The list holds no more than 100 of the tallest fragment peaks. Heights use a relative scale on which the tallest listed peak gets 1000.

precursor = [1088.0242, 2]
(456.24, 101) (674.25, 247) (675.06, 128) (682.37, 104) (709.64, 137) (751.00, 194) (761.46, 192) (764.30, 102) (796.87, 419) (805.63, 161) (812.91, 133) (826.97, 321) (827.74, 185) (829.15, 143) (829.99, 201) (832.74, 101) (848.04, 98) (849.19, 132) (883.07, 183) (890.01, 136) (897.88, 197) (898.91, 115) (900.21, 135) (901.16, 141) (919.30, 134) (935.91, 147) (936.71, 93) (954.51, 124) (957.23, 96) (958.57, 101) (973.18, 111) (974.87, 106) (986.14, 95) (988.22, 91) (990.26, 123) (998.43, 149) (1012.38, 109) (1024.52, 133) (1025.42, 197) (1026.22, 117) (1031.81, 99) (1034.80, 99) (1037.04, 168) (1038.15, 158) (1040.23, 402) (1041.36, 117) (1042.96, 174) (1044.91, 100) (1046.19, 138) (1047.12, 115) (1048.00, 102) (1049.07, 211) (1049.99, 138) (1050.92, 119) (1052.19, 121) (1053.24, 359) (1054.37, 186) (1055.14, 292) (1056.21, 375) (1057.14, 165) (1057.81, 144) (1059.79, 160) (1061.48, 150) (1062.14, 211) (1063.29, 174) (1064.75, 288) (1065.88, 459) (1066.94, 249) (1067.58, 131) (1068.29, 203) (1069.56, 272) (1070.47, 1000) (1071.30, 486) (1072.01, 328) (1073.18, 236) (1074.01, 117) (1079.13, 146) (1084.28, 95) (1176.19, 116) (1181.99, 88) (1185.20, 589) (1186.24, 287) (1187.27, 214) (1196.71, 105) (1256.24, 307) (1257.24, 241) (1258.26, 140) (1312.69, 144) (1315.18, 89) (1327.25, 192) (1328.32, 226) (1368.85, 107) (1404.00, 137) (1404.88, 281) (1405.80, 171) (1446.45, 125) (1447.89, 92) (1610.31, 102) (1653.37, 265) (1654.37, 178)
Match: SSSSSSPDLAATPSPETLTSPR
Estimated confidence: 75%
Measured neutral mass: 2174.034 Da
Fragment matches: 674.25 (y6) | 900.21 (y8) | 1084.28 (y10) | 1185.20 (y11) | 1256.24 (y12) | 1327.25 (y13) | 826.97 (y16++) | 957.23 (y19++) | 848.04 (b9) | 990.26 (b11) | 829.99 (b9-H2O) | 901.16 (b10-H2O) | 675.06 (y6 M+1) | 1186.24 (y11 M+1)

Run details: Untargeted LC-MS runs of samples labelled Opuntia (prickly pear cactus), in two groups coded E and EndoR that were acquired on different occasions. The sample was digested using trypsin. The technique used to fragment the peptides was CID. Fragment tolerance: 0.5 m/z.